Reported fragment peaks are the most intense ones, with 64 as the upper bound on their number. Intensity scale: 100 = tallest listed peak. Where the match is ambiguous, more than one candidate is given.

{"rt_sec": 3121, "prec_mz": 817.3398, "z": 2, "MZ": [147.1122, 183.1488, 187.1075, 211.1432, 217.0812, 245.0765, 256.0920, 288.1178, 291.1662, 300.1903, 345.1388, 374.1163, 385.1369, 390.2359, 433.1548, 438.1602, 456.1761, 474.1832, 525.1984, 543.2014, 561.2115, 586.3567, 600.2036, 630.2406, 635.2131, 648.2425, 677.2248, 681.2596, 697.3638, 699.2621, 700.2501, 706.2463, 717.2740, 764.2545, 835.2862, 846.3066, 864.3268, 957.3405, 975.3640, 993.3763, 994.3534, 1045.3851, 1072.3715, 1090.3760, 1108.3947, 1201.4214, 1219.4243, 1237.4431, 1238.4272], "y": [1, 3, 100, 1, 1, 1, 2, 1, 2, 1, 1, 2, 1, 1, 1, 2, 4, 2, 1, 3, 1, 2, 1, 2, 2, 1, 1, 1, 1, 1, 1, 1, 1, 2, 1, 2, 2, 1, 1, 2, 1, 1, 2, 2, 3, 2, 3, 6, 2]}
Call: EGSEASSSEEDEPLPA
Match probability: 0.99
Next best: n/a
Organism: Homo sapiens | Observed mass: 1632.665 Da | Peptide ends: one end was not made by the enzyme | Residues whose order the peaks leave open: E1-A5, S8-E9, P15-A16
What each peak is: 183.1488 = int(PL-CO); 187.1075 = y(2); 211.1432 = int(PL); 217.0812 = int(SE); 245.0765 = int(ED); 256.0920 = b(3)-H2O; 288.1178 = int(SEA); 300.1903 = y(3); 345.1388 = int(GSEA); 374.1163 = int(EED); 385.1369 = b(4)-H2O; 433.1548 = int(SSEE); 456.1761 = b(5)-H2O; 474.1832 = b(5); 543.2014 = b(6)-H2O; 561.2115 = b(6); 630.2406 = b(7)-H2O; 648.2425 = b(7); 717.2740 = b(8)-H2O; 846.3066 = b(9)-H2O; 864.3268 = b(9); 975.3640 = b(10)-H2O; 993.3763 = b(10); 1090.3760 = b(11)-H2O; 1108.3947 = b(11); 1219.4243 = b(12)-H2O; 1237.4431 = b(12)

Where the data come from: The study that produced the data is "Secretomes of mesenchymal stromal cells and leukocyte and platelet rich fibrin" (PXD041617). Species: Homo sapiens. Experimental condition: material: L-PRF conditioned medium; extract: conditioned medium, 3 kDa ultrafiltration. Cleavage enzyme: trypsin. Fragmentation was carried out by HCD, with LTQ Orbitrap Elite as the instrument.